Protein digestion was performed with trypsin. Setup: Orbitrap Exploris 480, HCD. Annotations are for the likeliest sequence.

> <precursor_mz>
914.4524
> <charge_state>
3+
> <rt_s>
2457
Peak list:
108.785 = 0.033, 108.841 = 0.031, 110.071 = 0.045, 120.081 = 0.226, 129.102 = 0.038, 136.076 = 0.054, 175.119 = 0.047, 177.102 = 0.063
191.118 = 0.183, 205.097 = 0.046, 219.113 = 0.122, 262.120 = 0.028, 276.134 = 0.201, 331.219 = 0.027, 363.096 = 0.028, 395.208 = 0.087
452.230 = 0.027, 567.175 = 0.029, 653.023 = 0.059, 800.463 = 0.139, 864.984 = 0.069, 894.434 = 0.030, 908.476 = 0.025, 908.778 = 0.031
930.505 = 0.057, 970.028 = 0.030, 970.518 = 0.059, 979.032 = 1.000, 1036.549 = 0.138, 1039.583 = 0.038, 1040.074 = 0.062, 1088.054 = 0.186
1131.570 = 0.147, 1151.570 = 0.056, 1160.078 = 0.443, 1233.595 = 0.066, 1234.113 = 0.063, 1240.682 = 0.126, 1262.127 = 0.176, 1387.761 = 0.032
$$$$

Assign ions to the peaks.
Imm-F at 120.081 | y1 at 175.119 | FG-CO internal at 177.102 | a2 at 191.118 | FG internal at 205.097 | b2 at 219.113 | GFG internal at 262.120 | b3 at 276.134 | y2 at 331.219 | GSCD internal at 363.096 | y14++ at 800.463 | y15++ at 864.984 | parent-NH3+++ at 908.778 | y16++ at 930.505 | y17-H2O++ at 970.028 | y17-NH3++ at 970.518 | y17++ at 979.032 | y18++ at 1036.549 | y19++ at 1088.054 | y20++ at 1131.570 | y21-NH3++ at 1151.570 | y21++ at 1160.078 | y22++ at 1233.595 | y23++ at 1262.127

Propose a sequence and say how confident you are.
AFGFGSCDPMEGSTIIINAEKLERR (prob. 99%)

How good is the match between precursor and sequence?
Calculation gives m/z 914.4510, hence an error of +1.5 ppm.